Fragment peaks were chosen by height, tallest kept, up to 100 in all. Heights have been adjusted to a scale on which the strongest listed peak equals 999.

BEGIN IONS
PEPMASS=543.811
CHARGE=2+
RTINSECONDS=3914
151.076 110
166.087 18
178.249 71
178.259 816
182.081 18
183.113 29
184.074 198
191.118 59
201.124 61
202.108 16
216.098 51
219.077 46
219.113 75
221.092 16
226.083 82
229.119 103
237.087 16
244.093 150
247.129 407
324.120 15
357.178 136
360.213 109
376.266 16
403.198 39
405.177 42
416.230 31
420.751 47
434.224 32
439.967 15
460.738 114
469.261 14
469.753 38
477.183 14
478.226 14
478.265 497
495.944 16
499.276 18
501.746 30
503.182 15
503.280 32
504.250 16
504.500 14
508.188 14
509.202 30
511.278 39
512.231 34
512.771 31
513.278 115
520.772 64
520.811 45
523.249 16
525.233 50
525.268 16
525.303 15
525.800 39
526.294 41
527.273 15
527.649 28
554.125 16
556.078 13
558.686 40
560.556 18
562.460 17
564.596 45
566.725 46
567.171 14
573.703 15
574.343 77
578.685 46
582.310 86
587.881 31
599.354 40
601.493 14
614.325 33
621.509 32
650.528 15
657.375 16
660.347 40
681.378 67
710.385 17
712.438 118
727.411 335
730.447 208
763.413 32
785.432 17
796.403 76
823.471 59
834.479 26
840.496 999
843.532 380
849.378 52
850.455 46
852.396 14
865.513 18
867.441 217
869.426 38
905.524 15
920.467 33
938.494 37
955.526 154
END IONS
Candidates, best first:
1) NEIRTLIDL (confidence 99%)
Mods: none; Share of listed intensity explained: 53%; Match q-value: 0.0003; Taxon: Homo sapiens; Precursor neutral mass: 1085.607 Da; Residues whose order the peaks leave open: N1-E2
Matched peaks: a(2) at 216.10, b(2)-H2O at 226.08, y(2)-H2O at 229.12, b(2) at 244.09, y(2) at 247.13, b(3) at 357.18, y(3) at 360.21, b(7) 2+ at 420.75, b(8)-H2O 2+ at 469.26, b(8)-NH3 2+ at 469.75, b(8) 2+ at 478.27, b(4) at 513.28, y(5) at 574.34, b(5) at 614.33, b(6)-NH3 at 710.39, y(6)-H2O at 712.44, b(6) at 727.41, y(6) at 730.45, b(7)-NH3 at 823.47, b(7) at 840.50, y(7) at 843.53, b(8)-NH3 at 938.49, b(8) at 955.53

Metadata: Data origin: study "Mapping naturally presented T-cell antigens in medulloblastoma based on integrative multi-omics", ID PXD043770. The specimen is from Homo sapiens. The sample: material: brain tumor tissue; clinical group: medulloblastoma; extract: HLA class I immunoprecipitation (W6/32). The samples were not digested with a protease. MS2 spectra: CID, acquired on Orbitrap Fusion Lumos.